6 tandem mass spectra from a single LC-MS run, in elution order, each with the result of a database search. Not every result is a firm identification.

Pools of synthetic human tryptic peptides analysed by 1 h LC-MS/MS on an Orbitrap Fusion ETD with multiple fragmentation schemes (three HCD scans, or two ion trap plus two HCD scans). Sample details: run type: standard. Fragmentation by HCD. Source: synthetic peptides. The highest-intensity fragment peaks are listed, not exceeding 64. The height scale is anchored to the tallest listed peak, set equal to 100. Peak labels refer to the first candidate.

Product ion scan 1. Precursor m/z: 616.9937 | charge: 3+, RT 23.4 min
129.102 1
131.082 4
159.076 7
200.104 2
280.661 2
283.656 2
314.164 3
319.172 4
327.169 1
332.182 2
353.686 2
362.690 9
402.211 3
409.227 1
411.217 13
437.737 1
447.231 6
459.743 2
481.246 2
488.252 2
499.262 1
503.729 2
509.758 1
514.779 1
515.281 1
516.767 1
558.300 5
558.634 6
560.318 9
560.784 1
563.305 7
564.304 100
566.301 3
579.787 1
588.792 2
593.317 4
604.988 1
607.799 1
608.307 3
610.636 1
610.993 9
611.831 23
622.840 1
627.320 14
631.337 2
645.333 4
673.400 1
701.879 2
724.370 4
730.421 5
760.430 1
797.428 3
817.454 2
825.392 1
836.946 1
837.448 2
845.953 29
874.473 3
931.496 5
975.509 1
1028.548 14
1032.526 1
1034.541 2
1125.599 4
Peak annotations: [(131.082, "a2"), (159.076, "b2"), (280.661, "y5²⁺"), (314.164, "b6²⁺"), (319.172, "y3"), (353.686, "b7-H2O²⁺"), (362.690, "b7²⁺"), (402.211, "b8-H2O²⁺"), (409.227, "y8²⁺"), (411.217, "b8²⁺"), (437.737, "y9²⁺"), (447.231, "y4"), (459.743, "b9²⁺"), (488.252, "b10²⁺"), (499.262, "b5"), (514.779, "y11²⁺"), (515.281, "y11²⁺ M+1"), (516.767, "b11²⁺"), (560.318, "y5"), (563.305, "y12²⁺"), (564.304, "y17³⁺"), (566.301, "internal-PSRQP"), (579.787, "b13-H2O²⁺"), (588.792, "b13²⁺"), (593.317, "y18³⁺"), (610.993, "p-H2O³⁺"), (611.831, "y13²⁺"), (627.320, "b6"), (645.333, "b14²⁺"), (673.400, "y6"), (701.879, "b15²⁺"), (724.370, "b7"), (730.421, "y7"), (797.428, "y16²⁺"), (817.454, "y8"), (836.946, "y17-H2O²⁺"), (837.448, "y17-H2O²⁺ M+1"), (845.953, "y17²⁺"), (874.473, "y9"), (931.496, "y10"), (975.509, "b10"), (1028.548, "y11"), (1032.526, "b11"), (1125.599, "y12")]
Top hit: ASPSRQPPPGGSGLLQGSR, secure
Formula: C77H129N27O26 | Measured neutral mass: 1847.959 Da

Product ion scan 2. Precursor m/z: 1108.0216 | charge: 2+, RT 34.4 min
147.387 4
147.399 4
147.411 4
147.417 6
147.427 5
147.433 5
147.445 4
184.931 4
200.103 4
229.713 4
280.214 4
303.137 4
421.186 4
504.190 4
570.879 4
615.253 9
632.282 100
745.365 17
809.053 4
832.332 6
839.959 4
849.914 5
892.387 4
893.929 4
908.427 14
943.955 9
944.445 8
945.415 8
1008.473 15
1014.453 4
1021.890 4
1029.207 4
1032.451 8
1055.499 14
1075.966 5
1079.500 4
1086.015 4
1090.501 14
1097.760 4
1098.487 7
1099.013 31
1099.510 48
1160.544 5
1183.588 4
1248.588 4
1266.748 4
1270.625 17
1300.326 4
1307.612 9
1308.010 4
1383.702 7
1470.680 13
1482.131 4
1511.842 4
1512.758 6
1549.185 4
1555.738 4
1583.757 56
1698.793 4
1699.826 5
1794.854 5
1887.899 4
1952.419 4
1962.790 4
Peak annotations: [(200.103, "b2"), (421.186, "y3"), (615.253, "y5-NH3"), (632.282, "y5"), (745.365, "y6"), (832.332, "b8"), (849.914, "y14²⁺"), (908.427, "y7"), (943.955, "y16²⁺"), (945.415, "b9"), (1008.473, "y17²⁺"), (1032.451, "b10"), (1055.499, "y8"), (1099.013, "p-H2O²⁺"), (1099.510, "p-NH3²⁺"), (1160.544, "b11"), (1183.588, "y9"), (1270.625, "y10"), (1307.612, "b12"), (1383.702, "y11"), (1470.680, "b13"), (1512.758, "y12"), (1583.757, "b14"), (1794.854, "b16")]
Top hit: AQETSGEEISKFYLPNC(+57.02)NK, secure
Formula: C95H147N25O34S | Measured neutral mass: 2214.029 Da

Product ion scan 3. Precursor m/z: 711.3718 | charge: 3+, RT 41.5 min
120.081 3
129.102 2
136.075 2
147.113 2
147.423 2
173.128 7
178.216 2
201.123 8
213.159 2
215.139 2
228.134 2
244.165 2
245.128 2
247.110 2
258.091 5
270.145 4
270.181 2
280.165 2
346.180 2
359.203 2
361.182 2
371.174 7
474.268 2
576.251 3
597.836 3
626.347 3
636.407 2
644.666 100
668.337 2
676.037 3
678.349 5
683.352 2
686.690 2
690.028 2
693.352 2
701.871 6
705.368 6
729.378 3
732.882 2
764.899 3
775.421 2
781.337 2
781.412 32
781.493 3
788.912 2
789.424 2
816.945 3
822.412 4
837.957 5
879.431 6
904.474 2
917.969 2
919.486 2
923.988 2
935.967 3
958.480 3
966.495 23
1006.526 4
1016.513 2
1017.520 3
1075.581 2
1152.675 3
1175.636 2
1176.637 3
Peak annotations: [(173.128, "a2"), (201.123, "b2"), (228.134, "y4-NH3²⁺"), (245.128, "y2-NH3"), (270.181, "a3"), (280.165, "b3-H2O"), (359.203, "y3"), (371.174, "internal-PC(+57.02)I"), (644.666, "y17³⁺"), (668.337, "b6"), (678.349, "y18³⁺"), (705.368, "p-H2O³⁺"), (732.882, "y13²⁺"), (781.412, "y14²⁺"), (781.493, "y7"), (837.957, "y15²⁺"), (917.969, "y16²⁺"), (966.495, "y17²⁺")]
Top hit: VTPC(+57.02)IPC(+57.02)SLEGHPLVLPSR, probable
Formula: C93H154N26O27S2 | Measured neutral mass: 2131.094 Da

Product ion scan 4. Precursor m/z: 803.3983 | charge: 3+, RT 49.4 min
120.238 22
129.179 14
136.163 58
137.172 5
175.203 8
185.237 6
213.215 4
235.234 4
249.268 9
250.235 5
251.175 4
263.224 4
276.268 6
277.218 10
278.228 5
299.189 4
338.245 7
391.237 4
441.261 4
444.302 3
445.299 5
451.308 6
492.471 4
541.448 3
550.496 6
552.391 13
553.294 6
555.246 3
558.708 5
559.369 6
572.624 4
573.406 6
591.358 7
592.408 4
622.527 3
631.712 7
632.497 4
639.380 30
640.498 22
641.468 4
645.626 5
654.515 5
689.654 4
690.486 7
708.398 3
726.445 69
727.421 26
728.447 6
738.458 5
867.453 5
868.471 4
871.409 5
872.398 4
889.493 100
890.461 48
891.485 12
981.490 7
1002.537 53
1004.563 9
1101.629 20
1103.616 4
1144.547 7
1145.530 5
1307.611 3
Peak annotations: [(872.398, "y7-NH3"), (1002.537, "y8"), (1144.547, "b9"), (1307.611, "b10")]
Top hit: FKESVFENYYVIYSSTLYR, uncertain
Measured neutral mass: 2407.173 Da

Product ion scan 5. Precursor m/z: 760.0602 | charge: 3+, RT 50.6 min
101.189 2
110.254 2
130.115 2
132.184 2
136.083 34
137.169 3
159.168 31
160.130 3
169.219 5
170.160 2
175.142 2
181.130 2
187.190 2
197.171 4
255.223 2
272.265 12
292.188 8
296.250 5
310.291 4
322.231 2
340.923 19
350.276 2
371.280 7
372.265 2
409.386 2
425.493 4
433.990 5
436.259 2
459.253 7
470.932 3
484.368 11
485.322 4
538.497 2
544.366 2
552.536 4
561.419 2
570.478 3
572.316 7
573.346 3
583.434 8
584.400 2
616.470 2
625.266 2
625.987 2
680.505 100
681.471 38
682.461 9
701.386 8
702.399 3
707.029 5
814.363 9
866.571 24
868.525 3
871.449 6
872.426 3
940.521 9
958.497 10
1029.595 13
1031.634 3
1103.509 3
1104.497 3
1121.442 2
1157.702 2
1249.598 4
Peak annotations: [(1029.595, "y8"), (1103.509, "b10-H2O"), (1249.598, "b11")]
Top hit: SAHYIELGSYQYWPVLVPR, uncertain
Measured neutral mass: 2277.159 Da

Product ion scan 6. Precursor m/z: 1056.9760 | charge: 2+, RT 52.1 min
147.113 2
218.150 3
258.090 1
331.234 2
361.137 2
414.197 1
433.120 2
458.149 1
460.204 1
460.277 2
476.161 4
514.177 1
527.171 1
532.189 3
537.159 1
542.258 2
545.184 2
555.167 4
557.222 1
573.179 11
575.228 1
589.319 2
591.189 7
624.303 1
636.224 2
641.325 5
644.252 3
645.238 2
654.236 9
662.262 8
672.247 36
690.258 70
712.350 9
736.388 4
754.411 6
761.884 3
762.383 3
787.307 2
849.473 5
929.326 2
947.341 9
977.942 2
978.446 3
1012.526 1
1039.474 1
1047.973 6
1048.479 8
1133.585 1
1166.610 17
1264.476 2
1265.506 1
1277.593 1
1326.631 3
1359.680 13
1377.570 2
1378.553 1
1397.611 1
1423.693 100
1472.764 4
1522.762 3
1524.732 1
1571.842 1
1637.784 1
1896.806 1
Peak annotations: [(147.113, "y1"), (218.150, "y2"), (258.090, "internal-PC(+57.02)"), (331.234, "y3"), (361.137, "b4"), (433.120, "internal-SDDD"), (458.149, "b5-H2O"), (460.277, "y4"), (476.161, "b5"), (573.179, "b6-H2O"), (575.228, "internal-PC(+57.02)PGY"), (589.319, "y5"), (591.189, "b6"), (662.262, "a7"), (672.247, "b7-H2O"), (690.258, "b7"), (712.350, "y12²⁺"), (736.388, "y6"), (761.884, "y13²⁺"), (762.383, "y13²⁺ M+1"), (787.307, "b8"), (849.473, "y7"), (929.326, "b9-H2O"), (947.341, "b9"), (977.942, "y17²⁺"), (978.446, "y17²⁺ M+1"), (1012.526, "y8"), (1047.973, "p-H2O²⁺"), (1048.479, "p-H2O²⁺ M+1"), (1166.610, "y10"), (1264.476, "b12"), (1326.631, "y11"), (1377.570, "b13"), (1423.693, "y12"), (1522.762, "y13"), (1637.784, "y14")]
Top hit: GTSDDDVPC(+57.02)PGYLFEEIAK, secure
Formula: C92H137N21O34S | Measured neutral mass: 2111.937 Da